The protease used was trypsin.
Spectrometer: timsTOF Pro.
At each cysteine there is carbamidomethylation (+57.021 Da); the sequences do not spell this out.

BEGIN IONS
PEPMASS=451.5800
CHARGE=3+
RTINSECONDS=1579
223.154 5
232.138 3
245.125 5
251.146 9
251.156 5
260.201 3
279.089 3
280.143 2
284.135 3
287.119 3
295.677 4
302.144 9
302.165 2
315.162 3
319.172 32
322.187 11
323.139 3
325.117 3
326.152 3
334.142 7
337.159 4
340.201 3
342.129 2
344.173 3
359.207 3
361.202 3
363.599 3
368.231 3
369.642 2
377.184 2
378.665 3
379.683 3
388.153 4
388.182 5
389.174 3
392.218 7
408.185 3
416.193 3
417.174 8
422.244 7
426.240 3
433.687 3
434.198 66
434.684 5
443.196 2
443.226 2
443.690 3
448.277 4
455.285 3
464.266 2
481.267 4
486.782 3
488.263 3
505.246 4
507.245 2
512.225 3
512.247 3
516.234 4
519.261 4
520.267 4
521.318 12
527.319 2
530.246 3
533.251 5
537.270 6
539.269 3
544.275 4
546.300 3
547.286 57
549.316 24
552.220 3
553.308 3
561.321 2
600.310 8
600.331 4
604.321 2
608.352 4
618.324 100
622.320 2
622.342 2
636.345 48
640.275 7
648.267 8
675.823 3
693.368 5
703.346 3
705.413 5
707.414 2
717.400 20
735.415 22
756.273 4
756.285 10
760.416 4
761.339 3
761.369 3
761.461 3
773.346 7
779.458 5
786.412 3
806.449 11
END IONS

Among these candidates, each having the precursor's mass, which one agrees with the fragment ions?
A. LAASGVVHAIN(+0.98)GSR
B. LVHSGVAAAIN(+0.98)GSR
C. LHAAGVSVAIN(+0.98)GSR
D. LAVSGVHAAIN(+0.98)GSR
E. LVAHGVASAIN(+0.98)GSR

The answer is C. b and y ions with a match: 7 for A, 7 for B, 12 for C, 8 for D and 7 for E.

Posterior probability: 0.99
Annotated peaks:
mz,ion
223.154,a2
245.125,y2-NH3
251.146,b2
280.143,internal-HAA
302.144,y3-NH3
319.172,y3
322.187,b3
337.159,internal-HAAG
359.207,b8-H2O^2
416.193,y4-H2O
417.174,y4-NH3
434.198,y4
521.318,a6
530.246,y5-NH3
546.300,b12^2
547.286,y5
549.316,b6
600.310,y6-H2O
608.352,a7
618.324,y6
636.345,b7
717.400,y7
735.415,b8
786.412,y8-H2O
806.449,b9